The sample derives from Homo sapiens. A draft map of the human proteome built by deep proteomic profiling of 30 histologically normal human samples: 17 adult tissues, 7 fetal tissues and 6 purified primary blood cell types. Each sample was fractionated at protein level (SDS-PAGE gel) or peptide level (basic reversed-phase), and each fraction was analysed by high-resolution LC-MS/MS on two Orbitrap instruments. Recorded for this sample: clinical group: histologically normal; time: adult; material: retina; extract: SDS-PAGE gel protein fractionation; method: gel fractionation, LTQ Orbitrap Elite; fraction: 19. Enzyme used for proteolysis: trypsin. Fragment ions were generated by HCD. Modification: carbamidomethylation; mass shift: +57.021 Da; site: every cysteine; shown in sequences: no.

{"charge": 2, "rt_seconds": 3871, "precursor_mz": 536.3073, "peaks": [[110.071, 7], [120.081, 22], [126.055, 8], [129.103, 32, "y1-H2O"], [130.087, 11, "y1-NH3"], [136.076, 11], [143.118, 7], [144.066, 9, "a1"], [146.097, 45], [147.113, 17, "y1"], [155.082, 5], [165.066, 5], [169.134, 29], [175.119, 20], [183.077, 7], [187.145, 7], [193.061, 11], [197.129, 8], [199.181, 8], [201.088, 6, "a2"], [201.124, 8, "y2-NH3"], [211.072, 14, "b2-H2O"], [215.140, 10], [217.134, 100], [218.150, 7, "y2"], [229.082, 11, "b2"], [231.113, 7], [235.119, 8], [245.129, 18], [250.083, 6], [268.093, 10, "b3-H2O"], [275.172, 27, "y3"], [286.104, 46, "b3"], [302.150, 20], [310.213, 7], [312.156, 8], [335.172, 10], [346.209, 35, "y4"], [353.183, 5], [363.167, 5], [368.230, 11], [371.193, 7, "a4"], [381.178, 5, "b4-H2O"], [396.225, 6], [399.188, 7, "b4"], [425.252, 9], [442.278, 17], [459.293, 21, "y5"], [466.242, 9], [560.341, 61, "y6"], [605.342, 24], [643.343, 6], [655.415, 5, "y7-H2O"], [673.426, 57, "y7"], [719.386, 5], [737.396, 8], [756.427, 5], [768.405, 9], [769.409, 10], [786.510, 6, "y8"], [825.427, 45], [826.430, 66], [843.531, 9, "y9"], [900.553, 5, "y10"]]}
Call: [Acetyl]-EGGLLTLAGAK
Posterior probability: 99%
Could also be: none in contention
Modifications: acetylation on the N-terminus | Formula: C47H82N12O16 | Explained intensity: 40% | Taxon: Homo sapiens | Measured neutral mass: 1070.600 Da